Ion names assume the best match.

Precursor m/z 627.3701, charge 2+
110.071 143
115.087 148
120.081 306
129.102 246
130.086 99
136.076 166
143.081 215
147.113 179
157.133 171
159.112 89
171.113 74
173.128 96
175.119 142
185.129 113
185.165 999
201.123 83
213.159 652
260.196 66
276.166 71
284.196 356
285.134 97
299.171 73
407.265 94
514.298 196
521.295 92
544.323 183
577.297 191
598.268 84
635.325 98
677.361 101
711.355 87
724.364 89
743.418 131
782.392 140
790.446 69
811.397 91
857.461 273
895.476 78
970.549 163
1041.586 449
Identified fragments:
H immonium 110.071
F immonium 120.081
y1-H2O 129.102
y1-NH3 130.086
y1 147.113
int. AL-CO 157.133
int. VA 171.113
int. AL 185.129
a2 185.165
b2 213.159
y2 260.196
b3 284.196
int. HF 285.134
int. ALN 299.171
y3 407.265
y9++ 521.295
y4 544.323
y6 743.418
y7 857.461
y8 970.549
y9 1041.586
Best match: IVALNAQHFLK (99%)
Mods: none
Molecular formula: C59H96N16O14
Calculated monoisotopic mass: 1252.7292 Da
Mass error: -2.8 ppm
Share of listed intensity explained: 69%
Cleavages seen: 8 of 10
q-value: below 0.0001
Protein's organism: Drosophila melanogaster
Precursor neutral mass: 1252.726 Da

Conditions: Species sampled: Drosophila melanogaster. The sample was digested using trypsin. Fragmentation: HCD; instrument: Q Exactive.